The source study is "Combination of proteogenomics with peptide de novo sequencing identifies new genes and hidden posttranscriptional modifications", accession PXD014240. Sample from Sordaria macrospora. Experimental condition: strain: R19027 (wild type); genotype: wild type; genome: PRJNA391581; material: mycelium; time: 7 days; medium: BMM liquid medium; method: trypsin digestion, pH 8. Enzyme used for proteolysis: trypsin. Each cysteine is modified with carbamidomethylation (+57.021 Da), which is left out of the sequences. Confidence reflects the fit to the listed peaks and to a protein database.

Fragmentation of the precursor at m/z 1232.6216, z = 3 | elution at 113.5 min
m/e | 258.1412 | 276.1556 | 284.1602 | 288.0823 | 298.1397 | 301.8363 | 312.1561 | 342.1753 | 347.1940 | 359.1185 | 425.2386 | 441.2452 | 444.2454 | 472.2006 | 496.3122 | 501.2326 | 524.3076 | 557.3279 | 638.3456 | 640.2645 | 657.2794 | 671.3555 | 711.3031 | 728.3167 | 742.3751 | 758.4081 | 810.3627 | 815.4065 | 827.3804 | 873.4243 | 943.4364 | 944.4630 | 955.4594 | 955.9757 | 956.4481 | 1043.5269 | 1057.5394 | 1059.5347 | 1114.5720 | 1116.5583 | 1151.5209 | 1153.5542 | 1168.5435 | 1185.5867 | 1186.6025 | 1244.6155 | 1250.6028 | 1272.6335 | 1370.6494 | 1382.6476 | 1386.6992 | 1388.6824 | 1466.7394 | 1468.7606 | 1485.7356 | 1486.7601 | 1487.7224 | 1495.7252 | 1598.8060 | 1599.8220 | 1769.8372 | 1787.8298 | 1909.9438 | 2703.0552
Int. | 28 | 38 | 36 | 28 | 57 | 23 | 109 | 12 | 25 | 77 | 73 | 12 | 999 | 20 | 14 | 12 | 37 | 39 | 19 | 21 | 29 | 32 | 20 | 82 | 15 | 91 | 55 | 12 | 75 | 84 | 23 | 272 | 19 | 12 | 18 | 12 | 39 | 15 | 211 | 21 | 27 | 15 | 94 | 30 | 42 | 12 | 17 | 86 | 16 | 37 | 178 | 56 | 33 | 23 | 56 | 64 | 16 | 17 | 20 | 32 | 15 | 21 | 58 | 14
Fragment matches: {"276.16": "y2 +EK", "347.19": "y3 +A", "444.25": "y4 +P", "557.33": "y5 +I", "671.36": "y6 +N", "758.41": "y7 +S", "873.42": "y8 +D", "944.46": "y9 +A", "1057.54": "y10 +I", "1114.57": "y11 +G", "1185.59": "y12 +A", "1272.63": "y13 +S", "1386.70": "y14 +N", "1485.74": "y15 +V", "1598.81": "y16 +L", "1909.94": "y19 +PDV", "288.08": "b3 +DGN(+0.98)", "359.12": "b4 +A", "472.20": "b5 +I", "657.28": "b7 +NA", "728.32": "b8 +A", "827.38": "b9 +V", "955.46": "b10 +Q", "1168.54": "b12 +NV", "1382.65": "b14 +VD", "1495.73": "b15 +L", "258.14": "y2-18", "640.26": "b7-17", "711.30": "b8-17", "810.36": "b9-17", "1151.52": "b12-17", "1250.60": "b13-17", "1769.84": "b18-17", "298.14": "internal-PAE", "312.16": "internal-PDV", "342.18": "internal-VQN", "425.24": "internal-PDVL", "441.25": "internal-VQNV", "524.31": "internal-PDVLV", "638.35": "internal-PDVLVN", "1599.82": "y16 M+1"}
Possible identities:
1. DGN(+0.98)AINAAVQNVVDLYGAPDVLVNSAGIADSNIPAEK (95%)
Chemical formula: C159H255N43O58 | Theoretical neutral mass: 3694.8326 Da | Precursor mass error: +2.8 ppm | Explained intensity: 86% | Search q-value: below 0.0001 | Source protein: D-arabinitol 2-dehydrogenase (SMACR_06320, A0A8S8ZYX7) | Protein positions: 177-213 | Protein's organism: Sordaria macrospora | Order taken from the database: D1-N3, N6-A7, N11-V12, V13-D14, Y16-A18, P19-V21, E36-K37